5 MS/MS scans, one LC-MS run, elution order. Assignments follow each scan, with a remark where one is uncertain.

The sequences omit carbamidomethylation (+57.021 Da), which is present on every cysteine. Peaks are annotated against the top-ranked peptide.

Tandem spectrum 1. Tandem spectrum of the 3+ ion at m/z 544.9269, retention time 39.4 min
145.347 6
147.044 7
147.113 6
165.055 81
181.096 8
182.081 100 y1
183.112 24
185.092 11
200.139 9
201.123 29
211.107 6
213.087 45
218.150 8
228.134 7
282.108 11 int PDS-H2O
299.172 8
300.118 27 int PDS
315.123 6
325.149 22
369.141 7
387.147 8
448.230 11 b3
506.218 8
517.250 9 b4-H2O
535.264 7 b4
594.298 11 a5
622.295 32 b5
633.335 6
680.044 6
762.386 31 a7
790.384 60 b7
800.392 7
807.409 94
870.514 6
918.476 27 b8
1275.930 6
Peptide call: RYQSSPAKPDSSFY [90%]
Calculated monoisotopic mass: 1631.7580 Da; Intensity explained: 43%; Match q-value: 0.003; Protein's organism: Homo sapiens

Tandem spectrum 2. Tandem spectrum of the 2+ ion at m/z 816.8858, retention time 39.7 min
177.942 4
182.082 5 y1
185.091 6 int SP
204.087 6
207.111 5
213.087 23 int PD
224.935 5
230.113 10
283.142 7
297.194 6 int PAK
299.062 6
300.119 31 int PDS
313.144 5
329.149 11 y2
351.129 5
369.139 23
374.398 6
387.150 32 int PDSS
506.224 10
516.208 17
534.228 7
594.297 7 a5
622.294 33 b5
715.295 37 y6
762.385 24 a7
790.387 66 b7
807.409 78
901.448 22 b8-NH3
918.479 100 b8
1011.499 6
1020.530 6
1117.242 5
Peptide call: RYQSSPAKPDSSFY [90%]
Calculated monoisotopic mass: 1631.7580 Da; Intensity explained: 65%; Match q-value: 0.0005; Protein's organism: Homo sapiens

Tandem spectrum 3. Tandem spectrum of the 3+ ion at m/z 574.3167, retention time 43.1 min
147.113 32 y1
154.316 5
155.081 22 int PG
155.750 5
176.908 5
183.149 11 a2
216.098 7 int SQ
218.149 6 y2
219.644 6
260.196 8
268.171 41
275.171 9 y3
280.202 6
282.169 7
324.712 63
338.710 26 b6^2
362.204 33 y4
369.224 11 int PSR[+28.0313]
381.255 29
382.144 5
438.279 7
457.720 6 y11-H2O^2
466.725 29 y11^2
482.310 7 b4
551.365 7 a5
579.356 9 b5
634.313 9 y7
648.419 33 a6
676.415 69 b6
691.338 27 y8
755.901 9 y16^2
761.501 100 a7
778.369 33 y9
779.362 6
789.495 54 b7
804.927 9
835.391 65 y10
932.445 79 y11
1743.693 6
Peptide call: LPSR[+28.0313]PPLPGSGGSQSGAK [85%]
Calculated monoisotopic mass: 1719.9268 Da; Intensity explained: 77%; Protein's organism: Homo sapiens

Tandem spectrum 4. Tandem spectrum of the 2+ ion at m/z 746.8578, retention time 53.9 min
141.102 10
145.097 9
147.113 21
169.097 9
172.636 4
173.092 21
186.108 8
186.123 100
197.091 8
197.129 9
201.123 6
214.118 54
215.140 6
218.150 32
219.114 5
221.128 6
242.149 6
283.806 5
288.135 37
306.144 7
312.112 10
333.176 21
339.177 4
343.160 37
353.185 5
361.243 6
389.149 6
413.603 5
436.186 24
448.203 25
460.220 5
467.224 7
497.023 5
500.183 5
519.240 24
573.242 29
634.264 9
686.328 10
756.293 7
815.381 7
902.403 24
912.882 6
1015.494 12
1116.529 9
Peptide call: no peptide assigned

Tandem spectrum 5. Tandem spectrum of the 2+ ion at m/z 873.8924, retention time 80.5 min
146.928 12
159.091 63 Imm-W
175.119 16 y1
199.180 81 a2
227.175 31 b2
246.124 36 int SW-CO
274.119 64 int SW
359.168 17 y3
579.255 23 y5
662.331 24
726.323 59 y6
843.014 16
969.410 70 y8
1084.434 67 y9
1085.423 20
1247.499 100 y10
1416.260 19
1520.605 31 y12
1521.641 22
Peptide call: LISWYDNEFGYSN[-17.0265]R [70%]

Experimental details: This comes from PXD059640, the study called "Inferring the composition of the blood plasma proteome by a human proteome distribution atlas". Sample origin: Homo sapiens. The sample was digested using trypsin. Spectra were recorded on Q Exactive using HCD fragmentation.